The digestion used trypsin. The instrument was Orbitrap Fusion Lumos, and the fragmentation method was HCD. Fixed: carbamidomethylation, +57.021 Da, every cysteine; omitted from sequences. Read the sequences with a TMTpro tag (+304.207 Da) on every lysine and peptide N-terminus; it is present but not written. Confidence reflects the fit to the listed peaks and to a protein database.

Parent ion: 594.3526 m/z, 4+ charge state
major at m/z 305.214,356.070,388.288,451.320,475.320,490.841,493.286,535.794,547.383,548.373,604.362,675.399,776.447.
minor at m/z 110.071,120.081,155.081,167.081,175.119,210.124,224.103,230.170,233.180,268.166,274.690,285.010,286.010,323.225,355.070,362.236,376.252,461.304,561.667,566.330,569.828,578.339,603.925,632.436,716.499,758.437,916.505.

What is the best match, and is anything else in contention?
GLEATAS[Phospho]PGLLKPK
Chance of being right: 99%

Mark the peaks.
m/z 451.320: y1
m/z 548.373: y2
m/z 274.690: y2^2
m/z 490.841: y3^2
m/z 547.383: y4^2
m/z 603.925: y5^2
m/z 632.436: y6^2
m/z 362.236: b1
m/z 475.320: b2
m/z 604.362: b3
m/z 675.399: b4
m/z 776.447: b5
m/z 758.437: b5-H2O
m/z 916.505: b7-H3PO4
m/z 155.081: int PG
m/z 268.166: int PGL
m/z 716.499: int GLLK
m/z 305.214: cleaved tag

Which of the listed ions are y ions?
y1, y2, y3, y4, y5 and y6.

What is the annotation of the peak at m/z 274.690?
What appears at m/z 274.690 is y2^2, namely the last 2 residues (PK), charge 2+.

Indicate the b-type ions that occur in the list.
b1, b2, b3, b4 and b5.